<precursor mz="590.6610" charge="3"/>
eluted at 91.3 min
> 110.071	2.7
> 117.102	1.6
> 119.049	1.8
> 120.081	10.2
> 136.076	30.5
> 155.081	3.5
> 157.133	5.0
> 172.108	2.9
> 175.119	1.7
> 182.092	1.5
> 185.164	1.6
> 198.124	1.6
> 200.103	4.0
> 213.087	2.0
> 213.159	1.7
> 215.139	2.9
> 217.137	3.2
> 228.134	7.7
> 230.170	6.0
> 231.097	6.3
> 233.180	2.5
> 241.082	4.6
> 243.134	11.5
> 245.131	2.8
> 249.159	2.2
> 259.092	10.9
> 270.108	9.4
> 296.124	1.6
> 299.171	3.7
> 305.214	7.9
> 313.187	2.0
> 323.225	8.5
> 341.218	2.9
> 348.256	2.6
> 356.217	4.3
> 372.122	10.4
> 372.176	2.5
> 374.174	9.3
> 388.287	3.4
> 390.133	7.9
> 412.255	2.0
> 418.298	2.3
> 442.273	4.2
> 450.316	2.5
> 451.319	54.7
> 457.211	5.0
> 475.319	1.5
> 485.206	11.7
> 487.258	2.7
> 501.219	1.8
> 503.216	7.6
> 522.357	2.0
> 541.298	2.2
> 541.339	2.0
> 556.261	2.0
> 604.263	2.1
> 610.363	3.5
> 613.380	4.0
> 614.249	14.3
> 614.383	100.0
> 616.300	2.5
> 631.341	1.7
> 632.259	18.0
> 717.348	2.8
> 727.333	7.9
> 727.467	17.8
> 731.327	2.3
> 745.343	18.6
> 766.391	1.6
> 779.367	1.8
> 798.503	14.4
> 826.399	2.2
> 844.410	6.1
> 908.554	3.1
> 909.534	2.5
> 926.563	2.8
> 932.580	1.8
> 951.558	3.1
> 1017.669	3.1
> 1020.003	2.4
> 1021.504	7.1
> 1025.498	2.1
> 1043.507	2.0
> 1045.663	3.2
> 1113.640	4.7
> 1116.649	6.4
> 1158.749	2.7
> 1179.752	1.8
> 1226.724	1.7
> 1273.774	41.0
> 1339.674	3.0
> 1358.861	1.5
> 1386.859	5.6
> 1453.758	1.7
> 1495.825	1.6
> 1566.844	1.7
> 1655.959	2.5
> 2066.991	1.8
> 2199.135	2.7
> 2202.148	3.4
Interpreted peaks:
y(1) 451.319
y(2) 614.383
y(3) 727.467
y(4) 798.503
y(5) 926.563
b(2) 259.092
b(3) 390.133
b(4) 503.216
b(5) 632.259
b(6) 745.343
b(7) 844.410
b(9) 1043.507
y(5)-NH3 909.534
b(2)-H2O 241.082
b(3)-H2O 372.122
b(4)-H2O 485.206
b(5)-H2O 614.249
b(6)-H2O 727.333
b(7)-H2O 826.399
b(9)-H2O 1025.498
a(2) 231.097
a(5) 604.263
a(6) 717.348
internal-QA-CO 172.108
internal-IV-CO 185.164
internal-QA 200.103
internal-IV 213.159
internal-LE-CO 215.139
internal-ML-CO 217.137
internal-VQ 228.134
internal-LE 243.134
internal-ML 245.131
internal-VQA 299.171
internal-QAI 313.187
internal-IVQ 341.218
internal-LEI 356.217
internal-EML 374.174
internal-IVQA 412.255
internal-MLEI 487.258
imm. Y 136.076
cleaved tag 305.214
Top candidate: EEMLEIVQAIYK(+304.21) - near certain
Modified residues: a TMTpro tag on K12
Calculated mass: 1768.9606 Da
Error: +0.3 ppm
Cleavages seen: 10 of 11
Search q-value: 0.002
Taxon: Rattus norvegicus
Neutral mass: 1768.961 Da
Order taken from the database: none

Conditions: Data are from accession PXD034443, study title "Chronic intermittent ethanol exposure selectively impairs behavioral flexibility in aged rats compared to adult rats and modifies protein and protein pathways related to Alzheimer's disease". The sample originates from Rattus norvegicus. The sample was digested using trypsin. Source instrument: Q Exactive HF.